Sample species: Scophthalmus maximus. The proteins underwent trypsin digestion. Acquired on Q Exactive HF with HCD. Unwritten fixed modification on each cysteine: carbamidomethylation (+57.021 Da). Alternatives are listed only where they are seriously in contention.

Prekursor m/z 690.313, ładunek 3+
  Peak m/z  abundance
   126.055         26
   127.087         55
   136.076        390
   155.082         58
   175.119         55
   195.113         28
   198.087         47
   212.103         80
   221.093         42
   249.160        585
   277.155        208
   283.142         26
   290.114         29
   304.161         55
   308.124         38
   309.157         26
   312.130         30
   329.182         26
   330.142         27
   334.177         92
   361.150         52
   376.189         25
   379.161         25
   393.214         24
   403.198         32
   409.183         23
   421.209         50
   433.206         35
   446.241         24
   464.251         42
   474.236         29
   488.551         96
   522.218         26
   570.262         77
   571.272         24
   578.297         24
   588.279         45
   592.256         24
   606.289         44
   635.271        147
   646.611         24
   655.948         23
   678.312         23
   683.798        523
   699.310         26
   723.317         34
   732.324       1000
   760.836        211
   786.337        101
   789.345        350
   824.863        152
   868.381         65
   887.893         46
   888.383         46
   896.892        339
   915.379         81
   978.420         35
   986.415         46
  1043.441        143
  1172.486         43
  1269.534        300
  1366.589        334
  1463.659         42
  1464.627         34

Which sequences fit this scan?
LYGSAGGPPPEGAESEHEER (confident, 99%)

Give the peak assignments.
y13 2+ at 732.324, a2 at 249.160, y12 2+ at 683.798, immonium Y at 136.076, y15 2+ at 789.345, y18 2+ at 896.892, y12 at 1366.589, y11 at 1269.534, y14 2+ at 760.836, b2 at 277.155, y16 2+ at 824.863, y11 2+ at 635.271, y9 at 1043.441, y6 at 786.337, b3 at 334.177, y7 at 915.379, int(GGP) at 212.103, y4 at 570.262, y17 2+ at 868.381, int(GP) at 155.082, y1 at 175.119, int(GP-CO) at 127.087, y2 at 304.161, b4 at 421.209, y8 at 986.415, y18-H2O 2+ at 887.893, y18-NH3 2+ at 888.383, b7-H2O at 588.279, b7 at 606.289, y10 at 1172.486, int(YG) at 221.093, int(YGS) at 308.124, y19 2+ at 978.420, y3 at 433.206, y13-H2O 2+ at 723.317, b4-H2O at 403.198, b5-H2O at 474.236, int(YGS-H2O) at 290.114, int(PP) at 195.113, int(GGPP) at 309.157, y5 at 699.310, y9 2+ at 522.218, int(AGGP) at 283.142, int(YGSA) at 379.161, a4 at 393.214, a7 at 578.297